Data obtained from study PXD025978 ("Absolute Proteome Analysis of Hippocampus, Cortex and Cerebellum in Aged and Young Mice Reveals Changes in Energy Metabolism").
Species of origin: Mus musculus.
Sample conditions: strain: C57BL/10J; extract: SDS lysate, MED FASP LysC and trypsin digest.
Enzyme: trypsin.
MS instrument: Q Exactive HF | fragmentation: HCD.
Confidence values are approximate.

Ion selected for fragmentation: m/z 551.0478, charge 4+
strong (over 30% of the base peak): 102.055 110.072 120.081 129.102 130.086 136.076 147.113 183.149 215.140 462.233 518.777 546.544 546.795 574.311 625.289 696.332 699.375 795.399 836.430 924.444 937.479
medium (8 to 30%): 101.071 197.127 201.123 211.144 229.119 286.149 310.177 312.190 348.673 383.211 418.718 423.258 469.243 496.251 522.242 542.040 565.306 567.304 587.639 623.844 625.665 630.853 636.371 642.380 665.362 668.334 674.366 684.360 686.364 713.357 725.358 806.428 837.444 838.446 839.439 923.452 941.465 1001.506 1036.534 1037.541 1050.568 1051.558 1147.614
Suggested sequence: QEVREAVELPLTHFELYK
Est. probability: 99%
Elemental formula: C101H157N25O30; Monoisotopic mass: 2200.1528 Da; Mass error: +4.2 ppm; Bonds covered: 10 of 17; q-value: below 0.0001; From protein: 26S proteasome regulatory subunit 6B (Psmc4, P54775); Taxon: Mus musculus; Residues whose order the peaks leave open: Q1-A6, V7-E8, F14-E15
Assignments:
- 574.31: y9 2+
- 136.08: immonium Y
- 546.54: p-H2O 4+
- 924.44: b8-NH3
- 696.33: b6-NH3
- 546.80: p-NH3 4+
- 147.11: y1
- 129.10: y1-H2O
- 110.07: immonium H
- 518.78: b9-H2O 2+
- 102.06: immonium E
- 937.48: y7
- 120.08: immonium F
- 795.40: b7-NH3
- 183.15: internal LP-CO
- 130.09: y1-NH3
- 625.29: b5-NH3
- 699.38: y5
- 462.23: b8-H2O 2+
- 836.43: y6
- 215.14: internal LT
- 1147.61: y9
- 211.14: internal LP
- 469.24: y7 2+
- 418.72: y6 2+
- 310.18: y2
- 383.21: y9 3+
- 496.25: b4-NH3
- 229.12: internal EV
- 201.12: internal EV-CO
- 101.07: a1
- 941.47: b8
- 565.31: y9-H2O 2+
- 1050.57: y8
- 567.30: b10-H2O 2+
- 630.85: y10 2+
- 686.36: y11-H2O 2+
- 923.45: b8-H2O
- 713.36: b6
- 1036.53: b9-H2O
- 623.84: b11-H2O 2+
- 312.19: internal PLT
- 197.13: internal LT-H2O
- 674.37: b12-H2O 2+
- 348.67: b6-NH3 2+
- 286.15: internal RE
- 725.36: internal PLTHFE
- 423.26: y3